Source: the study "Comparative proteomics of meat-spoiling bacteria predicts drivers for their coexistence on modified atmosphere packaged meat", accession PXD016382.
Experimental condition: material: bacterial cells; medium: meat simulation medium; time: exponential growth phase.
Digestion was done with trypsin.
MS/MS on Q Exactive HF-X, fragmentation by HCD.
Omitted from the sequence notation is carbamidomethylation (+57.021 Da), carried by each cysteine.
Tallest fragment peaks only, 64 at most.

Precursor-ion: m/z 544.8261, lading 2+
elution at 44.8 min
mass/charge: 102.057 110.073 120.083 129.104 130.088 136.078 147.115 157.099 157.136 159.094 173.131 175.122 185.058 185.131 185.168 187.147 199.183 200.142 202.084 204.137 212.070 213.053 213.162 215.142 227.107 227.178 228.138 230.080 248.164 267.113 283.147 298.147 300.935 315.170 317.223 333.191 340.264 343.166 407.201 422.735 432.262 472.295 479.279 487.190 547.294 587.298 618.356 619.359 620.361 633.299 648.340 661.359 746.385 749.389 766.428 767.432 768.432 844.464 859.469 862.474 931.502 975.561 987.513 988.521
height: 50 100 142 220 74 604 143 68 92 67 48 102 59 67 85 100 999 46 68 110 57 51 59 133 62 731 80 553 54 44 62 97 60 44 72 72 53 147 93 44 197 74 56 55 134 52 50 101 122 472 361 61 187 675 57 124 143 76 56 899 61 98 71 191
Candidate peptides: {"LLLTTDVASR": "99%"}
Modified residues: none
Elemental formula: C47H85N13O16
Error: +12.8 ppm
Intensity explained: 46%
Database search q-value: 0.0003
Fragment assignments: y1 = 175.122 | int. LT-CO = 187.147 | a2 = 199.183 | int. LT = 215.142 | b2 = 227.178 | y3 = 333.191 | b3 = 340.264 | y8-H2O²⁺ = 422.735 | y4 = 432.262 | y9-H2O²⁺ = 479.279 | y5 = 547.294 | y6 = 648.340 | y7 = 749.389 | y8-H2O = 844.464 | y8 = 862.474 | y9 = 975.561